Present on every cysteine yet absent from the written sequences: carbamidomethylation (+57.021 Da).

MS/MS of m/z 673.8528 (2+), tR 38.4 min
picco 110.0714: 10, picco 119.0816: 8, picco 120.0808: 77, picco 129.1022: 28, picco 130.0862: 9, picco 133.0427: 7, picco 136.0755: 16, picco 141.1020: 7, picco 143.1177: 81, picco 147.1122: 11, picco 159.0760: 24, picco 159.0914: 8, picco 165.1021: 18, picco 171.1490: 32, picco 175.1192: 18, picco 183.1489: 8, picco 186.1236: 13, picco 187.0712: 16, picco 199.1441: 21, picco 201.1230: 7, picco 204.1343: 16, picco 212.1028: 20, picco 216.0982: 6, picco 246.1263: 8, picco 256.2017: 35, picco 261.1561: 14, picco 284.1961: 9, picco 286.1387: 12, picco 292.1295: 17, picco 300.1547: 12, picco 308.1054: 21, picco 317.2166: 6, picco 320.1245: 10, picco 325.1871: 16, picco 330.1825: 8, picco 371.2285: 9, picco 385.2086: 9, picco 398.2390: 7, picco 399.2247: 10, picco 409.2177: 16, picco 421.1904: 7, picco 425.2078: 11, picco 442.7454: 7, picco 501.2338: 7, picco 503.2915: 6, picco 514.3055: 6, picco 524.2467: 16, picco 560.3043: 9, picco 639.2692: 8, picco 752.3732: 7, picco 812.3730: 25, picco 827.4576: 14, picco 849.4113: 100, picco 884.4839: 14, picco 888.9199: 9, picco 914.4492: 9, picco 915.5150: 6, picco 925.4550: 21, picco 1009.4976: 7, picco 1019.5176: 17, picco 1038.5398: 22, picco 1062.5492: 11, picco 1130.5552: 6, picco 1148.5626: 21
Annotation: y7 (849.4113), imm(F) (120.0808), a2 (171.1490), y10 (1148.5626), b2 (199.1441), y1 (175.1192), y9 (1019.5176), y3 (409.2177), y4 (524.2467), internal EGL (300.1547), internal VEG (286.1387), y7^2 (425.2078), internal VEGL (399.2247), b4 (385.2086), y5 (639.2692), y10-H2O (1130.5552)
Match: VVEGLPIN(+0.98)DFSR (prob. 99%)
Elemental formula: C60H95N15O20; Share of listed intensity explained: 37%; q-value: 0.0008; Measured neutral mass: 1345.691 Da

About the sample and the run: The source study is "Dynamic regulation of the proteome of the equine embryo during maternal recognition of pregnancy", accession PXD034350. The sample is from Equus caballus. Embryo samples concentrated on 10K Amicon filters, short SDS-PAGE, in-gel reduction, alkylation, LysC and trypsin digestion; nano-LC on a 50 cm C18 EasySpray column coupled to a Q Exactive HF-X, data-dependent acquisition, MaxQuant analysis. Sample details: material: embryo (conceptus). Proteolysis was carried out with trypsin. These are HCD spectra.